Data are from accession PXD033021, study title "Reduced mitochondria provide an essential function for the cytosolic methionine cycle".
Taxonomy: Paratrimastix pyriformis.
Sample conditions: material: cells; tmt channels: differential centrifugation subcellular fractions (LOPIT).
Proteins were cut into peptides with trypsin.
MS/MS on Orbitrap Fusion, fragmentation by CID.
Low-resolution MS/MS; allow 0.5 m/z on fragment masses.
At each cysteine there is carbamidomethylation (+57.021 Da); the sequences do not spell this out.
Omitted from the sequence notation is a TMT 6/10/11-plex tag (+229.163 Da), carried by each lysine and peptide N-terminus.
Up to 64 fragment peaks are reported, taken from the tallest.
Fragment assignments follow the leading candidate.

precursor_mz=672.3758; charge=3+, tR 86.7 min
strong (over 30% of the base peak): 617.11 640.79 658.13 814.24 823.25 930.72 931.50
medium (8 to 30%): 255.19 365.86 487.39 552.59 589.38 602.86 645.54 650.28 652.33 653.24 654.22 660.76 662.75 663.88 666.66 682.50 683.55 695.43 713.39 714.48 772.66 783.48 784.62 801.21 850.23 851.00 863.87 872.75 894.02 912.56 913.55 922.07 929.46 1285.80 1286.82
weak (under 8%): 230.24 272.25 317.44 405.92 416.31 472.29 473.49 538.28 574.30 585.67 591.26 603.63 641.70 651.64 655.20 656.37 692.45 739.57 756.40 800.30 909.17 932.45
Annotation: 617.11 b9(2+), 823.25 b13(2+), 814.24 b13-18(2+), 666.66 parent-18(3+), 552.59 b8(2+), 682.50 y6, 872.75 b14(2+), 365.86 b5(2+), 772.66 b12(2+), 783.48 y7, 850.23 y15(2+), 912.56 y8, 487.39 b3, 1285.80 y11, 683.55 y6 isotope, 255.19 y2-17, 272.25 y2, 574.30 b4, 317.44 b1, 416.31 b2, 472.29 y4
Sequences that fit:
- SVASRPFEETPLTVPR (0.99)
PTMs: only the fixed ones
Precursor mass error: +0.3 ppm
Explained intensity: 36%
Bonds covered: 11 of 15
Precursor neutral mass: 2014.106 Da